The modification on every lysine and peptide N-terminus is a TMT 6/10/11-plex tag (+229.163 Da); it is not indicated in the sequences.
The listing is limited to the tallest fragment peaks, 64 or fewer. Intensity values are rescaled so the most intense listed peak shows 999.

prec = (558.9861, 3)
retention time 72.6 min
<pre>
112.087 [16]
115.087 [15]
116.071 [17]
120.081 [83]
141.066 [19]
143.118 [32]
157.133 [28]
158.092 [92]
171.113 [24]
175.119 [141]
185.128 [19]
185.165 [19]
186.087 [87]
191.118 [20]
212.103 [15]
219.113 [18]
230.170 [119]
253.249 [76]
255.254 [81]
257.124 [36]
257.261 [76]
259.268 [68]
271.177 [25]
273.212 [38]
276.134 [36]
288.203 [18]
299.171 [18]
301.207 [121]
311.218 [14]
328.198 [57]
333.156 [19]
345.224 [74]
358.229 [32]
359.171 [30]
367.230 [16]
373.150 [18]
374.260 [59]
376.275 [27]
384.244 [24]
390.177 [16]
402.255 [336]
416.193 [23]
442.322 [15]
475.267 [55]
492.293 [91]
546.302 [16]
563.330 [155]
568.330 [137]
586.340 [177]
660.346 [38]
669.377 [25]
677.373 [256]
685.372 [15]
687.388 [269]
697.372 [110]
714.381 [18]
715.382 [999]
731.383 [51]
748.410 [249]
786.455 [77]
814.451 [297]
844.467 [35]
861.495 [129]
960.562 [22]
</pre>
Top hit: ATPSEVLANAFGLR, confident, 99%
Chemical formula: C72[13C]4H124N19[15N]O22; Calculated monoisotopic mass: 1673.9304 Da; Precursor error: +3.6 ppm; Backbone bonds with an ion: 12 of 13; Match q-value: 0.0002; Precursor neutral mass: 1673.936 Da; Order taken from the database: P3-S4
What each peak is: 112.087 -> Imm-R-NH3, 120.081 -> Imm-F, 143.118 -> GL-CO internal, 157.133 -> LA-CO internal, 158.092 -> y1-NH3, 171.113 -> GL internal, 175.119 -> y1, 185.128 -> LA internal, 186.087 -> AN internal, 191.118 -> AF-CO internal, 219.113 -> AF internal, 230.170 -> tag ion, 257.124 -> ANA internal, 271.177 -> y2-NH3, 273.212 -> a1, 276.134 -> AFG internal, 288.203 -> y2, 299.171 -> LAN internal, 301.207 -> b1, 328.198 -> y3-NH3, 333.156 -> NAF internal, 345.224 -> y3, 374.260 -> a2, 384.244 -> b2-H2O, 390.177 -> NAFG internal, 402.255 -> b2, 475.267 -> y4-NH3, 492.293 -> y4, 546.302 -> y5-NH3, 563.330 -> y5, 568.330 -> b4-H2O, 586.340 -> b4, 660.346 -> y6-NH3, 677.373 -> y6, 687.388 -> a5, 697.372 -> b5-H2O, 715.382 -> b5, 731.383 -> y7-NH3, 748.410 -> y7, 786.455 -> a6, 814.451 -> b6, 844.467 -> y8-NH3, 861.495 -> y8, 960.562 -> y9

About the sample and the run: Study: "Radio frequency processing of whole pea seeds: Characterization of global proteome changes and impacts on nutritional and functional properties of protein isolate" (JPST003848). The sample was sourced from Lathyrus oleraceus subsp. oleraceus. The protein sample was treated with trypsin for digestion. Instrument: Q Exactive.